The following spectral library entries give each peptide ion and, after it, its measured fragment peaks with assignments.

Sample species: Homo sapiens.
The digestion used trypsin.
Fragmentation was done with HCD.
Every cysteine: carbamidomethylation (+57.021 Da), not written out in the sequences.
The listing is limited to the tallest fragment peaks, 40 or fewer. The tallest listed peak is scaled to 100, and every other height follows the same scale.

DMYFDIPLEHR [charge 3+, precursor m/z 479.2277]
110.072 ... 3 <Imm-H>,
110.978 ... 4,
119.050 ... 2,
120.081 ... 20 <Imm-F>,
120.087 ... 1,
126.055 ... 2,
129.103 ... 3,
136.076 ... 52 <Imm-Y>,
153.066 ... 12,
159.059 ... 2,
171.076 ... 69,
175.119 ... 16 <y1>,
183.149 ... 10,
201.122 ... 3,
213.992 ... 2,
219.079 ... 56 <a2>,
229.065 ... 3 <b2-18>,
247.074 ... 13 <b2>,
252.145 ... 3,
263.102 ... 11 <FD internal>,
264.384 ... 2,
283.144 ... 31 <YF-28 internal>,
300.058 ... 3,
311.139 ... 11 <YF internal>,
312.177 ... 32 <y2>,
326.181 ... 26 <y5^2>,
368.620 ... 2,
374.207 ... 3 <y6-17^2>,
382.730 ... 3,
415.817 ... 3,
426.165 ... 32 <YFD internal>,
441.220 ... 15 <y3>,
554.301 ... 10 <y4>,
599.854 ... 3,
651.356 ... 100 <y5>,
743.448 ... 3,
764.442 ... 15 <y6>,
879.464 ... 4 <y7>,
1377.997 ... 4
Probability correct: 0.99

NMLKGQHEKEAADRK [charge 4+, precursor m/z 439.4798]
102.055 ... 5 <Imm-E>,
104.053 ... 20 <Imm-M>,
110.071 ... 16 <Imm-H>,
129.102 ... 100 <y1-18>,
147.113 ... 6 <y1>,
152.110 ... 15 <y2^2>,
153.066 ... 8,
170.092 ... 40,
175.119 ... 11,
217.136 ... 12,
218.095 ... 23 <a2>,
240.134 ... 7,
246.090 ... 8 <b2>,
303.213 ... 14 <y2>,
375.740 ... 17,
387.900 ... 7,
409.229 ... 9 <y7^2>,
413.464 ... 11,
413.715 ... 7,
416.223 ... 6,
418.241 ... 8 <y3>,
423.549 ... 10 <y11^3>,
431.275 ... 7,
435.222 ... 6 <p-17^4>,
460.572 ... 7,
461.243 ... 5,
466.247 ... 17 <y12^3>,
489.276 ... 12 <y4>,
503.942 ... 29 <y13^3>,
507.271 ... 8,
542.279 ... 14 <y9^2>,
547.622 ... 15 <y14^3>,
550.950 ... 18,
560.314 ... 14 <y5>,
570.772 ... 7,
581.345 ... 7,
634.820 ... 40 <y11^2>,
689.356 ... 15 <y6>,
698.867 ... 21 <y12^2>,
817.452 ... 7 <y7>
Probability correct: 0.99

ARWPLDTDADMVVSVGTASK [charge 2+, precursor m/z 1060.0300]
129.103 ... 15 <y1-18>,
211.121 ... 16 <b2-17>,
228.149 ... 14 <b2>,
234.146 ... 35 <y2>,
256.146 ... 16 <WP-28 internal>,
284.141 ... 43 <WP internal>,
305.183 ... 24 <y3>,
397.226 ... 38 <WPL internal>,
406.231 ... 17 <y4>,
463.253 ... 75 <y5>,
528.268 ... 14,
562.322 ... 33 <y6>,
571.260 ... 12,
599.304 ... 27,
611.303 ... 13,
629.313 ... 16,
636.791 ... 21 <b11^2>,
649.355 ... 81 <y7>,
686.325 ... 29 <b12^2>,
739.392 ... 100 <b6>,
748.423 ... 29 <y8>,
770.366 ... 16 <b14-18^2>,
813.377 ... 18,
831.393 ... 17,
858.411 ... 12,
955.467 ... 47 <b8>,
978.531 ... 26 <y10>,
1051.030 ... 44 <p-18^2>,
1141.533 ... 55 <b10>,
1164.596 ... 23 <y12>,
1175.045 ... 17,
1272.570 ... 28 <b11>,
1291.091 ... 12,
1371.643 ... 41 <b12>,
1380.674 ... 39 <y14>,
1442.719 ... 18 <a13>,
1470.710 ... 49 <b13>,
1557.744 ... 20 <b14>,
1628.810 ... 13 <a15>,
1656.816 ... 32 <b15>
Probability correct: 0.99

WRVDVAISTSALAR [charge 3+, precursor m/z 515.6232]
143.118 ... 3,
157.134 ... 3 <AI-28 internal>,
158.093 ... 2 <y1-17>,
161.092 ... 4 <ST-28 internal>,
171.076 ... 4 <ST-18 internal>,
175.119 ... 11 <y1>,
185.128 ... 2 <AI internal>,
189.087 ... 3 <ST internal>,
199.180 ... 3,
229.130 ... 4 <y2-17>,
246.156 ... 6 <y2>,
272.160 ... 2 <AIS internal>,
314.677 ... 2,
326.157 ... 2 <b2-17>,
335.187 ... 6,
342.215 ... 2 <y3-17>,
343.189 ... 2 <b2>,
344.191 ... 3 <y7-18^2>,
350.201 ... 5,
359.240 ... 12 <y3>,
364.198 ... 3 <b6^2>,
430.277 ... 22 <y4>,
517.309 ... 42 <y5>,
557.283 ... 26 <b4>,
618.357 ... 28 <y6>,
628.319 ... 4,
656.351 ... 33 <b5>,
669.367 ... 34,
687.379 ... 4 <y7-18>,
699.394 ... 11 <a6>,
705.388 ... 58 <y7>,
727.388 ... 100 <b6>,
782.450 ... 4,
806.314 ... 3,
812.477 ... 10 <a7>,
814.405 ... 2,
818.472 ... 8 <y8>,
840.471 ... 17 <b7>,
909.493 ... 6 <b8-18>,
927.506 ... 3 <b8>
Probability correct: 0.99